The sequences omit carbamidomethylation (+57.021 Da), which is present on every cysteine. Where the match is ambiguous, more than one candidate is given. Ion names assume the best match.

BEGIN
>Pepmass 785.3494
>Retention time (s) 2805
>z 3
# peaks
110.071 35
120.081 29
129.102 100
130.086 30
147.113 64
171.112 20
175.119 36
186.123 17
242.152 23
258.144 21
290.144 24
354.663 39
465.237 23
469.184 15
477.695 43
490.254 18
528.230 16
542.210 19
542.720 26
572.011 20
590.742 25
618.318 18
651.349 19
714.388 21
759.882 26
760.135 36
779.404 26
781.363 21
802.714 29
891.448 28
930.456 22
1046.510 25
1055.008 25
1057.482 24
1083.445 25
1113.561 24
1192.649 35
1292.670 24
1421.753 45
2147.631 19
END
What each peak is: 147.113 = y1 +K; 651.349 = y5; 779.404 = y6 +Q; 465.237 = b4; 290.144 = b5++ +N; 354.663 = b6++ +E; 477.695 = b8++ +MD; 1083.445 = b9 +E; 542.210 = b9++; 590.742 = b10++ +P; 129.102 = y1-H2O; 130.086 = y1-NH3; 469.184 = b8-NH3++; 110.071 = imm H; 120.081 = imm F
Peptide candidates:
* RNGHNEMDEPM[Oxidation]FTQPLMYK [99%]
Modifications: oxidation on M11; Elemental formula: C100H152N28O32S3; Precursor mass error: -1.1 ppm; Intensity explained: 45%

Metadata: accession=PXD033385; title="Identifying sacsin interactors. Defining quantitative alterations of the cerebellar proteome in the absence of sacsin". Organisms in this study: Homo sapiens and Mus musculus. Sample details: strain: C57BL/6; material: cerebellum; genotype: Sacs knockout; extract: whole tissue lysate (8 M urea); method: Orbitrap Exploris 480. The proteins had been digested by trypsin. The fragmentation method was HCD.